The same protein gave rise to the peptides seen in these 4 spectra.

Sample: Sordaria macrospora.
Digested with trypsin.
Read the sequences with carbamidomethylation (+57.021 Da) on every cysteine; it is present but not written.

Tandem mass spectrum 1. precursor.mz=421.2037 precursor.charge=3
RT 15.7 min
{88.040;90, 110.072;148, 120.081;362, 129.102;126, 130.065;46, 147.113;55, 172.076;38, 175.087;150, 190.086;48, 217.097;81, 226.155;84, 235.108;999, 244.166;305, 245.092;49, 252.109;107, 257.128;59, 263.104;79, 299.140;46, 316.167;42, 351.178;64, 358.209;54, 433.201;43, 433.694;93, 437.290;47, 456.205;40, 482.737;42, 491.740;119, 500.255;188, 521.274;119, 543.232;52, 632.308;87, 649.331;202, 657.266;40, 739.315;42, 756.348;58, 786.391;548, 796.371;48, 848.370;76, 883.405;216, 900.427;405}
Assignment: DFVNHQYNPK
Certainty: confident
Peak identities:
88.040  a(1)
110.072  immonium H
120.081  immonium F
129.102  y(1)-H2O
147.113  y(1)
226.155  y(2)-H2O
235.108  a(2)
244.166  y(2)
245.092  b(2)-H2O
252.109  internal-NH
263.104  b(2)
351.178  internal-VNH
358.209  y(3)
491.740  y(8)-NH3^2
500.255  y(8)^2
521.274  y(4)
543.232  internal-NHQY
632.308  y(5)-NH3
649.331  y(5)
786.391  y(6)
883.405  y(7)-NH3
900.427  y(7)

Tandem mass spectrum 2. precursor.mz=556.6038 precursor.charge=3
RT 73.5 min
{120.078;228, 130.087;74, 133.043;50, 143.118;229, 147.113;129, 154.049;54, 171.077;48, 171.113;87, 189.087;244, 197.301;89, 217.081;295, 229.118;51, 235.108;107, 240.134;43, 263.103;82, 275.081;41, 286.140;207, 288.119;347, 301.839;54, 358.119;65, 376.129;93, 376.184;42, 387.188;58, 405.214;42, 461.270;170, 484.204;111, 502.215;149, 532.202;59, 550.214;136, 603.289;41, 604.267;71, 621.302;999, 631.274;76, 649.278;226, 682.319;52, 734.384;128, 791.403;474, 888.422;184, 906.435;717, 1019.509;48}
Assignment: SEAVDFLDGLCNTVK
Certainty: confident
Peak identities:
120.078  immonium F
130.087  y(1)-NH3
133.043  immonium C(cam)
143.118  internal-AV-CO
147.113  y(1)
171.113  internal-AV
189.087  a(2)
217.081  b(2)
229.118  internal-LD
235.108  internal-DF-CO
263.103  internal-DF
275.081  internal-CN
286.140  internal-AVD
288.119  b(3)
358.119  internal-CNT-H2O
376.129  internal-CNT
376.184  internal-DFL
387.188  b(4)
461.270  y(4)
484.204  b(5)-H2O
502.215  b(5)
603.289  y(5)-H2O
604.267  y(5)-NH3
621.302  y(5)
631.274  b(6)-H2O
649.278  b(6)
682.319  y(12)-NH3^2
734.384  y(6)
791.403  y(7)
888.422  y(8)-H2O
906.435  y(8)
1019.509  y(9)

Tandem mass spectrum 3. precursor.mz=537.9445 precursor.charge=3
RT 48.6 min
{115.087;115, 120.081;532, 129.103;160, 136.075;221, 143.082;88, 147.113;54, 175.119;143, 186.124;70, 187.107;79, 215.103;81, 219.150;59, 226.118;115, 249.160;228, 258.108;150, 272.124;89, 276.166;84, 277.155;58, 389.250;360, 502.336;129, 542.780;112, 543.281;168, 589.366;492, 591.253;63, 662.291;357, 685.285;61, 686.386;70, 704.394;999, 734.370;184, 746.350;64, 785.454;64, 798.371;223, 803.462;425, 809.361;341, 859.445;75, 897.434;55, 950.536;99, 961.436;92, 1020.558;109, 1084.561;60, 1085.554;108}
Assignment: GKGSTCAFVDSILTR
Certainty: confident
Peak identities:
120.081  immonium F
175.119  y(1)
186.124  b(2)
187.107  internal-VD-CO
215.103  internal-VD
226.118  b(3)-NH3
276.166  y(2)
389.250  y(3)
502.336  y(4)
589.366  y(5)
591.253  b(6)
662.291  b(7)
686.386  y(6)-H2O
704.394  y(6)
785.454  y(7)-H2O
803.462  y(7)
809.361  b(8)
950.536  y(8)

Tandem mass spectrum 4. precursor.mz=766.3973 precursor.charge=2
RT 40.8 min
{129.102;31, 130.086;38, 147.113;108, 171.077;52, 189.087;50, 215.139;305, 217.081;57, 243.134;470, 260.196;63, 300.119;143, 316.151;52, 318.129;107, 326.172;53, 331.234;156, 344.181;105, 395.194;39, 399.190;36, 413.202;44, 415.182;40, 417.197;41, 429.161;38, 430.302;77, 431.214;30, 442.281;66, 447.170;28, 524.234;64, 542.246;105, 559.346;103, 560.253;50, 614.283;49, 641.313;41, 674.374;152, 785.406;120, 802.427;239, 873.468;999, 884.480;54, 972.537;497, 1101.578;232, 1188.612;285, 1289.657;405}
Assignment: LETSEVAQDEVALK
Certainty: confident
Peak identities:
129.102  y(1)-H2O
130.086  y(1)-NH3
147.113  y(1)
171.077  internal-TS-H2O
189.087  internal-TS
215.139  a(2)
217.081  internal-SE
243.134  b(2)
260.196  y(2)
300.119  internal-ETS-H2O
316.151  internal-SEV
318.129  internal-ETS
326.172  b(3)-H2O
331.234  y(3)
344.181  b(3)
413.202  b(4)-H2O
415.182  internal-DEVA
417.197  internal-TSEV
430.302  y(4)
431.214  b(4)
447.170  internal-ETSE
542.246  b(5)-H2O
559.346  y(5)
560.253  b(5)
641.313  b(6)-H2O
674.374  y(6)
785.406  y(7)-NH3
802.427  y(7)
873.468  y(8)
972.537  y(9)
1101.578  y(10)
1188.612  y(11)
1289.657  y(12)

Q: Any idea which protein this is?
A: Folylpolyglutamate synthase (SMACR_01578, A0A8S9A3U6).

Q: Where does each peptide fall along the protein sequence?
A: GKGSTCAFVDSILTR (102-116), LETSEVAQDEVALK (166-179), SEAVDFLDGLCNTVK (402-416), DFVNHQYNPK (444-453).

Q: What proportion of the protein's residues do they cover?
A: In residues: 54 of 529, or 10%.